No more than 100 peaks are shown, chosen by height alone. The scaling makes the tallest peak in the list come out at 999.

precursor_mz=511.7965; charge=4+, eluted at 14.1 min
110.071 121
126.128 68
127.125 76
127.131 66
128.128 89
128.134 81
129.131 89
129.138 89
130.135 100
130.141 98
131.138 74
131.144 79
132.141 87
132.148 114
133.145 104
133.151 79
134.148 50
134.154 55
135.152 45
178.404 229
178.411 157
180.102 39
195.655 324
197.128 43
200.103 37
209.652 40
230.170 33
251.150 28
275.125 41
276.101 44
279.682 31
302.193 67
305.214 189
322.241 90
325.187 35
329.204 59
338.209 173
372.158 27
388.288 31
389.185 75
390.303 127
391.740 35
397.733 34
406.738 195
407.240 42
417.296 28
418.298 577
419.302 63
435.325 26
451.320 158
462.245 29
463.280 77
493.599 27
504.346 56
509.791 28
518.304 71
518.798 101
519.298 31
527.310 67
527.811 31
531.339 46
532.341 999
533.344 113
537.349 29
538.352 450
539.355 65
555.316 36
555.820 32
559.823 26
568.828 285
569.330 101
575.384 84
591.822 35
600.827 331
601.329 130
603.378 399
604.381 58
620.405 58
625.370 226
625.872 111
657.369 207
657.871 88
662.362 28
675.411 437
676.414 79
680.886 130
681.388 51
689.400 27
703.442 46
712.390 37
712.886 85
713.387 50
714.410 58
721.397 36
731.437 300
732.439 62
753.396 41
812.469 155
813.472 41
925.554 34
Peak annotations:
451.32 y1 +K(+304.21)
538.35 y2 +S
675.41 y3 +H
338.21 y3(2+)
812.47 y4 +H
406.74 y4(2+)
925.55 y5 +L
463.28 y5(2+)
527.31 y6(2+) +Q
600.83 y7(2+) +M(+15.99)
657.37 y8(2+) +I
721.40 y9(2+) +Q
418.30 b1 +(+304.21)-I
532.34 b2 +N
603.38 b3 +A
731.44 b4 +Q
329.20 y3-H2O(2+)
397.73 y4-H2O(2+)
518.30 y6-H2O(2+)
518.80 y6-NH3(2+)
568.83 y7-CH4SO(2+)
591.82 y7-H2O(2+)
625.37 y8-CH4SO(2+)
689.40 y9-CH4SO(2+)
712.39 y9-H2O(2+)
712.89 y9-NH3(2+)
714.41 b4-NH3
390.30 a1
504.35 a2
575.38 a3
703.44 a4
200.10 int. AQ
251.15 int. LH
275.13 int. HH
276.10 int. M(+15.99)Q
389.19 int. QIM(+15.99)
110.07 H immonium
305.21 whole tag
126.13 tag reporter
127.13 tag reporter
127.13 tag reporter
128.13 tag reporter
128.13 tag reporter
129.13 tag reporter
129.14 tag reporter
130.14 tag reporter
130.14 tag reporter
131.14 tag reporter
131.14 tag reporter
132.14 tag reporter
132.15 tag reporter
133.15 tag reporter
133.15 tag reporter
134.15 tag reporter
134.15 tag reporter
135.15 tag reporter
407.24 y4(2+)+i
419.30 b1+i
519.30 y6-NH3(2+)+i
527.81 y6(2+)+i
533.34 b2+i
539.36 y2+i
569.33 y7-CH4SO(2+)+i
601.33 y7(2+)+i
604.38 b3+i
625.87 y8-CH4SO(2+)+i
657.87 y8(2+)+i
676.41 y3+i
713.39 y9-NH3(2+)+i
732.44 b4+i
813.47 y4+i
Best match: (+304.21)-INAQIM(+15.99)QLHHSK(+304.21) (confidence 99%)
PTMs: a TMTpro tag on the N-terminus, oxidation on M6 and a TMTpro tag on K12
Elemental formula: C77[13C]14H152N22[15N]4O24S
Error: +1.2 ppm
Intensity explained: 83%
Backbone bonds with an ion: 11 of 11
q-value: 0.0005
Protein: Superoxide dismutase [Mn], mitochondrial (SOD2, P04179)
Location: 42-53
Organism: Homo sapiens
Measured neutral mass: 2043.157 Da
Specificity: one end was not made by the enzyme

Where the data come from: The sample was sourced from Homo sapiens. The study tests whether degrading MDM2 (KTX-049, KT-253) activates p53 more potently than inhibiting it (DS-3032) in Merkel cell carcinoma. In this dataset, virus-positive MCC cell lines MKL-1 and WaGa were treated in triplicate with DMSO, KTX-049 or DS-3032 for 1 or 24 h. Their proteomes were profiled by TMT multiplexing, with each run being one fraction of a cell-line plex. The peptides result from digestion with trypsin. Mass spectrometer: Orbitrap Fusion Lumos. Fragmentation method: HCD.